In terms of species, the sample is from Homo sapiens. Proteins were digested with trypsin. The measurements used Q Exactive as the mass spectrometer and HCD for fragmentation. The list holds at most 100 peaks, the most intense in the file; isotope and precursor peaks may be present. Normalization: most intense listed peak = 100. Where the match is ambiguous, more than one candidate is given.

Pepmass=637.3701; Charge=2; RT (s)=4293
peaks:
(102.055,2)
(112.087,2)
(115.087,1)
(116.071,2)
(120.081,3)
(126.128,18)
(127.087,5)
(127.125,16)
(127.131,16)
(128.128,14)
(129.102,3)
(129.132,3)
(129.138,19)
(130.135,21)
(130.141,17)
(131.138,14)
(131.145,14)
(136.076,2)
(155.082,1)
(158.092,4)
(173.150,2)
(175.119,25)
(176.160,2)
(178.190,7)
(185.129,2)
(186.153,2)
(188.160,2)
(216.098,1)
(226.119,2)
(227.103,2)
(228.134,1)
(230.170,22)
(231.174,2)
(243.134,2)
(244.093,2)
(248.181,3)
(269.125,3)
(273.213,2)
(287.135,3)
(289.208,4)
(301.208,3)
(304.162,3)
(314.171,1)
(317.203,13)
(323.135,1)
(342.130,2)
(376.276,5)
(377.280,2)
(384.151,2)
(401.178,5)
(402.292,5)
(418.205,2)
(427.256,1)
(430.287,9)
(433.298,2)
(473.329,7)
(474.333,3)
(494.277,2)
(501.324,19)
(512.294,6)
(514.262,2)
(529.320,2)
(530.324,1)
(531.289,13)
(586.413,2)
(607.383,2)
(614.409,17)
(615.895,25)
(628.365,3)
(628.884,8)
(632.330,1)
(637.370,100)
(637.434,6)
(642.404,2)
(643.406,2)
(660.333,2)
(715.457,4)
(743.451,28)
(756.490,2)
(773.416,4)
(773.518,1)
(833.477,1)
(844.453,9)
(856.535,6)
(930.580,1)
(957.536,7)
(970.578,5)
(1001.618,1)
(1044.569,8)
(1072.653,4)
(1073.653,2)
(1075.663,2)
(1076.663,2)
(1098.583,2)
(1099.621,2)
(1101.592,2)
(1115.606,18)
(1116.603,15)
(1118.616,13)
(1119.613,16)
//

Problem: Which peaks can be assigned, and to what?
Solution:
m/z 102.06: Imm-E
m/z 112.09: Imm-R-NH3
m/z 126.13: tag reporter
m/z 127.13: tag reporter
m/z 127.13: tag reporter
m/z 128.13: tag reporter
m/z 129.13: tag reporter
m/z 129.14: tag reporter
m/z 130.14: tag reporter
m/z 130.14: tag reporter
m/z 131.14: tag reporter
m/z 131.15: tag reporter
m/z 158.09: y1-NH3
m/z 175.12: y1
m/z 185.13: int IA
m/z 216.10: int NE-CO
m/z 228.13: int LN
m/z 230.17: whole tag
m/z 231.17: whole tag iso1
m/z 243.13: int LE
m/z 244.09: int NE
m/z 287.14: y2-NH3
m/z 289.21: a1
m/z 304.16: y2
m/z 314.17: int ALE
m/z 317.20: b1
m/z 401.18: y3-NH3
m/z 402.29: a2
m/z 418.21: y3
m/z 427.26: int IALE
m/z 430.29: b2
m/z 473.33: a3
m/z 474.33: a3 iso1
m/z 501.32: b3
m/z 514.26: y4-NH3
m/z 531.29: y4
m/z 586.41: a4
m/z 614.41: b4
m/z 628.37: parent-H2O²⁺
m/z 637.37: parent²⁺
m/z 660.33: y5
m/z 715.46: a5
m/z 743.45: b5
m/z 773.42: y6
m/z 844.45: y7
m/z 856.54: b6
m/z 957.54: y8
m/z 970.58: b7
m/z 1099.62: b8

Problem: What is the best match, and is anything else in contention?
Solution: {"(+229.16)-SIALELNER": 0.99}